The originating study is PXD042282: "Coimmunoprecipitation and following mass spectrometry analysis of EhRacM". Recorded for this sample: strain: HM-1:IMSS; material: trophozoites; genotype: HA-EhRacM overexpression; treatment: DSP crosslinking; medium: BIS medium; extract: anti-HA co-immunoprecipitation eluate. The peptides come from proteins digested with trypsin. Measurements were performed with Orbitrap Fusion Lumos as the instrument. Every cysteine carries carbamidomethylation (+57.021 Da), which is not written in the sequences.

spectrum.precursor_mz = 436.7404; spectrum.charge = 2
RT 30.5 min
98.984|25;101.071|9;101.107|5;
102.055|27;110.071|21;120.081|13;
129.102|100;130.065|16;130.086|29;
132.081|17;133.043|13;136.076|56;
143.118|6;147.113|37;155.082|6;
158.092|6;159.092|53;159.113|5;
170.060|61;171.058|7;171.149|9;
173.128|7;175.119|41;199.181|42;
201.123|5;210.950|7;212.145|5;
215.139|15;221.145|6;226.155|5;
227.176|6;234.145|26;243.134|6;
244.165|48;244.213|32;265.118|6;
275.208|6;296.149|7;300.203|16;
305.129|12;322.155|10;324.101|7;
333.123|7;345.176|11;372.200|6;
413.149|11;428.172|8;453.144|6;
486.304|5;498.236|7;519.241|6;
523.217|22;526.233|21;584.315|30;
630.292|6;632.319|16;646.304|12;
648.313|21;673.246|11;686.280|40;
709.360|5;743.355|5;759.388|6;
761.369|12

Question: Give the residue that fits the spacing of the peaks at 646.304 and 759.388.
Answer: Here the gap is 113.084, a match for leucine or isoleucine (L/I) with its residue mass of 113.084.

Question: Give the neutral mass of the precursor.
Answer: The expression (m/z − 1.00728) × 2 evaluates to 871.466 Da.

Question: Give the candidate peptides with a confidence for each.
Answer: ILTDADPK, probable

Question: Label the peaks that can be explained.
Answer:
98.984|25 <?>;101.071|9 <?>;101.107|5 <imm K>;
102.055|27 <?>;110.071|21 <?>;120.081|13 <?>;
129.102|100 <y1-H2O>;130.065|16 <?>;130.086|29 <y1-NH3>;
132.081|17 <?>;133.043|13 <?>;136.076|56 <?>;
143.118|6 <?>;147.113|37 <y1>;155.082|6 <?>;
158.092|6 <?>;159.092|53 <?>;159.113|5 <?>;
170.060|61 <?>;171.058|7 <?>;171.149|9 <?>;
173.128|7 <?>;175.119|41 <?>;199.181|42 <a2>;
201.123|5 <?>;210.950|7 <?>;212.145|5 <?>;
215.139|15 <?>;221.145|6 <?>;226.155|5 <y2-H2O>;
227.176|6 <b2>;234.145|26 <?>;243.134|6 <?>;
244.165|48 <y2>;244.213|32 <?>;265.118|6 <?>;
275.208|6 <?>;296.149|7 <?>;300.203|16 <?>;
305.129|12 <?>;322.155|10 <?>;324.101|7 <?>;
333.123|7 <?>;345.176|11 <?>;372.200|6 <?>;
413.149|11 <?>;428.172|8 <?>;453.144|6 <?>;
486.304|5 <?>;498.236|7 <?>;519.241|6 <?>;
523.217|22 <?>;526.233|21 <?>;584.315|30 <?>;
630.292|6 <?>;632.319|16 <?>;646.304|12 <y6>;
648.313|21 <?>;673.246|11 <?>;686.280|40 <?>;
709.360|5 <?>;743.355|5 <?>;759.388|6 <y7>;
761.369|12 <?>

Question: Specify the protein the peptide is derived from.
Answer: 4Fe-4S ferredoxin-type domain-containing protein (EHI_194430, C4LZV6), residues 121 to 128.

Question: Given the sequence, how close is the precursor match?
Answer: A theoretical m/z of 436.7398 puts the error at +1.3 ppm.

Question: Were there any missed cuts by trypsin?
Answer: No missed cleavages.